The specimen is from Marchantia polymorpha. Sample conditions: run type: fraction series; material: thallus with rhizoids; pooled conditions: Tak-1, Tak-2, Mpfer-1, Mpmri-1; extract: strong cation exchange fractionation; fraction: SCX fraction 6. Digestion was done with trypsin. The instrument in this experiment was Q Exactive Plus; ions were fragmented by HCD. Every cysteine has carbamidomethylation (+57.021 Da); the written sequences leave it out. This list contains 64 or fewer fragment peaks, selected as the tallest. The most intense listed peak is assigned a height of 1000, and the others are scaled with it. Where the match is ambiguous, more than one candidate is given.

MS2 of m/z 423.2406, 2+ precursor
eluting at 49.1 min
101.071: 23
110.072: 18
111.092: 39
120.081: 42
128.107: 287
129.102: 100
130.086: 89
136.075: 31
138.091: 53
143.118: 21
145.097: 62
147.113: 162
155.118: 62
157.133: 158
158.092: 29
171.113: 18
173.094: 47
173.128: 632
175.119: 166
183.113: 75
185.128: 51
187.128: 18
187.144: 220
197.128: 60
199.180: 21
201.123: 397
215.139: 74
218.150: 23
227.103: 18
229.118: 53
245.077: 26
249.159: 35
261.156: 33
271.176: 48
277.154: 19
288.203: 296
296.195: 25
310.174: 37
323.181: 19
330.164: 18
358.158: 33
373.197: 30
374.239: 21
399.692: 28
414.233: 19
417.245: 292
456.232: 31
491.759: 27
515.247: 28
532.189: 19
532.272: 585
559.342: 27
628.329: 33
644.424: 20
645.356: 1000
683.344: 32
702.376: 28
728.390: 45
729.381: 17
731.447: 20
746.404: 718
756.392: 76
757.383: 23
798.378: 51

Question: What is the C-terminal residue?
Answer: Residue: arginine (R).

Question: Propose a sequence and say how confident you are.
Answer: VTIDELR
Chance of being right: 0.99

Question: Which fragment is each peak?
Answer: 158.092: y1-NH3; 173.128: a2; 175.119: y1; 183.113: b2-H2O; 187.144: int. TI-CO; 197.128: int. TI-H2O; 201.123: b2; 215.139: int. TI; 229.118: int. ID; 245.077: int. DE; 271.176: y2-NH3; 288.203: y2; 296.195: b3-H2O; 323.181: y5 2+; 330.164: int. TID; 358.158: int. IDE; 414.233: precursor-H2O 2+; 417.245: y3; 515.247: y4-NH3; 532.272: y4; 628.329: y5-NH3; 645.356: y5; 728.390: y6-H2O; 729.381: y6-NH3; 746.404: y6

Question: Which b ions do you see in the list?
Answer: b2.

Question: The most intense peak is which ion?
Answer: That peak, m/z 645.356, is y5: the last 5 residues (IDELR), charge 1+.

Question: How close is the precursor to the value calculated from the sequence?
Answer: The calculated value is m/z 423.2400, and the resulting error is +1.4 ppm.

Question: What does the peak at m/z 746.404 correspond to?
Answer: m/z 746.404: y6, the last 6 residues (TIDELR), charge 1+.